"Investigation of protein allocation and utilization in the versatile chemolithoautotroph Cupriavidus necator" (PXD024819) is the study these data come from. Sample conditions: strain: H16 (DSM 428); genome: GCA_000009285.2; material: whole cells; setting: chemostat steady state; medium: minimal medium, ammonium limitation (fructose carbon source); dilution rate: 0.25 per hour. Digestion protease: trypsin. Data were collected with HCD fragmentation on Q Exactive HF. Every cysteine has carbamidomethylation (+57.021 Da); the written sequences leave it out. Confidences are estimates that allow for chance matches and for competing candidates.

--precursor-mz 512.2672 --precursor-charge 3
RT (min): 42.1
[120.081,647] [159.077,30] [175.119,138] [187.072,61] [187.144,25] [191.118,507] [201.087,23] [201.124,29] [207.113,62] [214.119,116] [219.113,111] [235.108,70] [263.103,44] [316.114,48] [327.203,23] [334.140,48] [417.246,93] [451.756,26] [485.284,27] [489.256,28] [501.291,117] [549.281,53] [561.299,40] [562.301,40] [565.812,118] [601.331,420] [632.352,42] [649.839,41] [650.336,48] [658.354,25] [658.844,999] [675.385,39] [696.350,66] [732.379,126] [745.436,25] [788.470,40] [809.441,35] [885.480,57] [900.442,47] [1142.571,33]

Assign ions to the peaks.
175.119 y1 +R, 417.246 y3 +IE, 451.756 y7^2, 501.291 y8^2 +V, 565.812 y9^2 +E, 601.331 y10^2 +A, 658.844 y11^2 +N[Deamidated], 732.379 y12^2 +F, 219.113 b2 +AF, 334.140 b3 +N[Deamidated], 885.480 y7-NH3, 649.839 y11-H2O^2, 650.336 y11-NH3^2, 191.118 a2, 159.077 internal-N[Deamidated]A-CO, 187.072 internal-N[Deamidated]A, 201.087 internal-AE, 201.124 internal-VT, 235.108 internal-FN[Deamidated]-CO, 263.103 internal-FN[Deamidated], 316.114 internal-N[Deamidated]AE, 120.081 Imm-F

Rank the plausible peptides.
AFN[Deamidated]AEVTLRDIER
Confidence: 99%

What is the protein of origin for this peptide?
Large ribosomal subunit protein uL15 (rplO, Q0K638), residues 72 to 84.

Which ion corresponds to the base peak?
The annotation at m/z 658.844 is y11^2, which stands for the last 11 residues (NAEVTLRDIER), charge 2+.